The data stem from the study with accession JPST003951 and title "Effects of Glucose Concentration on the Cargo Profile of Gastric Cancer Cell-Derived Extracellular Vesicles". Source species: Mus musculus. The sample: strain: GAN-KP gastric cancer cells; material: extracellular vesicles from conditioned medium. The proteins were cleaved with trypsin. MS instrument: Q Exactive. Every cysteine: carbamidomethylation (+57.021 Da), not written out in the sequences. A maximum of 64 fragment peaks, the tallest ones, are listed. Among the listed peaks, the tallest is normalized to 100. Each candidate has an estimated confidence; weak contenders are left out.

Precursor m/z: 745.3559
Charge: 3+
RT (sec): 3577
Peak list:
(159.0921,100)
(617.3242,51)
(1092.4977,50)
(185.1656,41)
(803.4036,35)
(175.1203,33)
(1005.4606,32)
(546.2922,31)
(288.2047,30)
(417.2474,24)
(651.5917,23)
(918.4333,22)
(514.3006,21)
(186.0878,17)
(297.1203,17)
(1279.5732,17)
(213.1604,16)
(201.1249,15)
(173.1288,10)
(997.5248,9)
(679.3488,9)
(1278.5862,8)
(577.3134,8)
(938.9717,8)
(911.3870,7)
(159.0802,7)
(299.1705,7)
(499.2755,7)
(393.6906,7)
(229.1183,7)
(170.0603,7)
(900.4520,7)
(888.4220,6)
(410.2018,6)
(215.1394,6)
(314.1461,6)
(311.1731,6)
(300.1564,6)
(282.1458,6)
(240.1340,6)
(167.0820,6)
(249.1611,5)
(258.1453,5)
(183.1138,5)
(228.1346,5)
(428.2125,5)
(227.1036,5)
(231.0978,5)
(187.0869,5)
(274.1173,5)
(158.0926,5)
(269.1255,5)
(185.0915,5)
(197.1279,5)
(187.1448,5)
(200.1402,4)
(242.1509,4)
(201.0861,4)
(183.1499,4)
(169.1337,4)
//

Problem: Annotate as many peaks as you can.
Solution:
175.1203 → y1
288.2047 → y2
417.2474 → y3
546.2922 → y4
617.3242 → y5
803.4036 → y6
918.4333 → y7
1005.4606 → y8
1092.4977 → y9
1278.5862 → y10
213.1604 → b2
158.0926 → y1-NH3
300.1564 → y5-H2O 2+
393.6906 → y6-NH3 2+
185.1656 → a2
186.0878 → internal QG
201.0861 → internal AE
201.1249 → internal VE-CO
229.1183 → internal VE
242.1509 → internal LQ
274.1173 → internal WS
299.1705 → internal GLQ
314.1461 → internal QGQ
428.2125 → internal EGLQ
159.0921 → imm. W

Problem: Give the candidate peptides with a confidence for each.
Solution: LVEGLQGQMWSSDWAEELR
Conf.: 0.99

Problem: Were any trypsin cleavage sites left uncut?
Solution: Count: 0.

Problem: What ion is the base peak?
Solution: It is imm. W at m/z 159.0921: the immonium ion of tryptophan.

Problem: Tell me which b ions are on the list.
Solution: b2.